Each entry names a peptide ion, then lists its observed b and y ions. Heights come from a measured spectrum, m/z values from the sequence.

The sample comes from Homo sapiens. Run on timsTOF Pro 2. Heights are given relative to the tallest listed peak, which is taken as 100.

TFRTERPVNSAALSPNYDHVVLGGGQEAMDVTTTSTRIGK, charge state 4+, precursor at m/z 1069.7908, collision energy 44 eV
[574.367, 79] = y5
[589.822, 100] = y11++
[961.486, 8] = y19++
[964.542, 62] = y9
[1010.498, 45] = b18++
[1694.838, 18] = y16

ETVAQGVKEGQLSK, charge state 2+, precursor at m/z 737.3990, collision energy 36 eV
[532.309, 88] = y5
[685.352, 90] = b7
[789.446, 88] = y7
[942.489, 72] = b9
[945.536, 66] = y9
[1073.595, 57] = y10
[1127.569, 57] = b11
[1240.653, 100] = b12

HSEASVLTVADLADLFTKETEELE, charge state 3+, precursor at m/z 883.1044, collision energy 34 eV
[261.145, 59] = y2
[390.187, 80] = y3
[519.230, 41] = y4
[555.775, 13] = b11++
[611.278, 17] = b6
[612.317, 49] = b12++
[620.277, 44] = y5
[647.836, 52] = b13++
[705.349, 48] = b14++
[724.362, 37] = b7
[749.320, 57] = y6
[761.891, 77] = b15++
[769.385, 100] = y13++
[835.425, 44] = b16++
[877.415, 58] = y7
[885.949, 25] = b17++
[924.479, 26] = b9
[962.475, 73] = y17++
[978.463, 71] = y8
[995.516, 45] = b10
[1014.518, 66] = b19++
[1065.042, 74] = b20++
[1110.543, 46] = b11
[1125.531, 24] = y9
[1129.563, 70] = b21++
[1194.084, 92] = b22++
[1353.642, 29] = y11
[1669.843, 24] = b16

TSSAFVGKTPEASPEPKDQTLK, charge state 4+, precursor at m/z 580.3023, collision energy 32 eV
[347.156, 36] = b4
[415.243, 47] = y7++
[479.764, 15] = y8++
[489.303, 41] = y4
[528.290, 73] = y9++
[571.806, 54] = y10++
[593.293, 31] = b6
[604.330, 53] = y5
[607.325, 100] = y11++
[671.846, 40] = y12++
[720.372, 70] = y13++
[732.425, 20] = y6
[770.896, 46] = y14++
[778.409, 22] = b8
[829.478, 39] = y7
[863.455, 30] = y16++
[879.457, 31] = b9
[912.989, 54] = y17++
[958.520, 31] = y8
[976.510, 26] = b10
[979.479, 36] = b19++
[986.523, 36] = y18++
[1022.042, 37] = y19++
[1055.573, 38] = y9
[1142.605, 52] = y10
[1213.642, 35] = y11
[1342.685, 46] = y12
[1439.738, 33] = y13

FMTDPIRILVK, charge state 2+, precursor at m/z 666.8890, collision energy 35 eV
[279.116, 45] = b2
[359.265, 36] = y3
[380.164, 95] = b3
[495.191, 62] = b4
[592.244, 22] = b5
[628.450, 15] = y5
[741.535, 27] = y6
[838.587, 64] = y7
[861.429, 34] = b7
[953.614, 24] = y8
[974.513, 27] = b8
[1054.662, 100] = y9
[1087.597, 37] = b9
[1185.702, 8] = y10
[1186.665, 97] = b10

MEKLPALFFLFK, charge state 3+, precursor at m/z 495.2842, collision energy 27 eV
[261.090, 100] = b2
[294.181, 85] = y2
[351.205, 33] = y5++
[407.265, 90] = y3
[502.269, 53] = b4
[554.334, 94] = y4
[599.322, 37] = b5
[670.359, 67] = b6
[701.402, 64] = y5
[783.443, 42] = b7
[814.486, 56] = y6
[885.523, 40] = y7
[982.576, 33] = y8
[1095.660, 37] = y9

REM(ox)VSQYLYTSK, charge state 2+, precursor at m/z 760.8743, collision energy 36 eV
[335.193, 62] = y3
[498.256, 44] = y4
[611.340, 67] = y5
[619.287, 57] = b5
[747.345, 38] = b6
[910.409, 67] = b7
[1023.493, 40] = b8
[1186.556, 57] = b9
[1287.604, 100] = b10
[1374.636, 7] = b11

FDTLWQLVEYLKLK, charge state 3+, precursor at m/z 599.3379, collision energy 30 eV
[263.103, 37] = b2
[332.723, 41] = y5++
[364.150, 22] = b3
[388.292, 19] = y3
[397.245, 33] = y6++
[446.779, 39] = y7++
[477.234, 32] = b4
[501.376, 23] = y4
[567.350, 45] = y9++
[660.390, 77] = y10++
[663.314, 23] = b5
[664.439, 27] = y5
[716.932, 49] = y11++
[767.456, 40] = y12++
[791.372, 20] = b6
[793.482, 89] = y6
[824.969, 100] = y13++
[825.451, 36] = b13++
[892.550, 3] = y7
[904.456, 15] = b7
[1003.525, 27] = b8
[1005.634, 38] = y8
[1132.567, 13] = b9
[1133.693, 14] = y9

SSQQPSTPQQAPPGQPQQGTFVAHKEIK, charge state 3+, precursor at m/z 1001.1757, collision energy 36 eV
[431.188, 52] = b4
[716.321, 100] = b7
[931.500, 57] = y17++
[1069.491, 73] = b10
[1140.528, 45] = b11
[1286.169, 65] = y24++

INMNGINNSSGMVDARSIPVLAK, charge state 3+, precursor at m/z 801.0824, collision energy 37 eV
[228.134, 86] = b2
[359.175, 54] = b3
[473.218, 50] = b4
[477.808, 78] = y9++
[527.355, 14] = y5
[530.239, 47] = b5
[535.322, 48] = y10++
[643.323, 86] = b6
[678.887, 100] = y13++
[722.403, 50] = y14++
[757.366, 36] = b7
[822.941, 93] = y16++
[879.962, 73] = y17++
[936.504, 61] = y18++
[954.609, 6] = y9
[965.015, 39] = y19++
[1022.036, 61] = y20++
[1087.556, 56] = y21++
[1144.578, 70] = y22++
[1168.705, 43] = y11

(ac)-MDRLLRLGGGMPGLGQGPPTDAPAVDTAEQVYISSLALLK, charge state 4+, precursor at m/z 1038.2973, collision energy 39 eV
[373.281, 70] = y3
[444.318, 69] = y4
[755.405, 87] = b14++
[783.916, 23] = b15++
[959.530, 100] = y18++
[1007.614, 19] = y9
[1106.682, 65] = y10

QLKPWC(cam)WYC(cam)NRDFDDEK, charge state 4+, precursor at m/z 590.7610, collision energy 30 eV
[467.298, 44] = b4
[506.209, 100] = y4
[599.743, 82] = y9++
[653.278, 63] = y5
[681.275, 81] = y10++
[768.305, 86] = y6
[774.315, 65] = y11++
[813.408, 70] = b6
[854.330, 76] = y12++
[995.896, 91] = y14++
[1107.462, 29] = b16++

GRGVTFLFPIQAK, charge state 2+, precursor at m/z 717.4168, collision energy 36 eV
[346.208, 41] = y3
[370.220, 55] = b4
[459.293, 37] = y4
[471.267, 40] = b5
[556.345, 90] = y5
[618.336, 73] = b6
[703.414, 39] = y6
[731.420, 68] = b7
[816.498, 30] = y7
[878.488, 100] = b8
[963.566, 5] = y8
[1088.625, 77] = b10
[1216.684, 88] = b11
[1287.721, 22] = b12

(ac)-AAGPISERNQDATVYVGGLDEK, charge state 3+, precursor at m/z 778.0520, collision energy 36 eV
[242.114, 10] = b3
[276.155, 23] = y2
[339.166, 37] = b4
[359.193, 38] = y7++
[391.182, 12] = y3
[440.724, 25] = y8++
[452.250, 20] = b5
[490.258, 28] = y9++
[504.266, 29] = y4
[533.767, 26] = b10++
[539.282, 15] = b6
[561.288, 38] = y5
[576.301, 12] = y11++
[591.281, 37] = b11++
[618.309, 100] = y6
[626.799, 24] = b12++
[668.325, 30] = b7
[677.323, 26] = b13++
[717.378, 69] = y7
[726.857, 32] = b14++
[808.389, 9] = b15++
[824.426, 13] = b8
[832.916, 16] = y15++
[880.441, 78] = y8
[886.434, 22] = b17++
[897.437, 31] = y16++
[938.469, 16] = b9
[940.953, 23] = y17++
[979.509, 31] = y9
[997.495, 21] = y18++
[1046.021, 53] = y19++
[1066.528, 18] = b10
[1074.532, 37] = y20++
[1080.557, 29] = y10
[1151.594, 10] = y11
[1181.555, 14] = b11
[1252.592, 12] = b12
[1266.621, 11] = y12
[1353.639, 20] = b13
[1452.708, 21] = b14
[1508.723, 12] = y14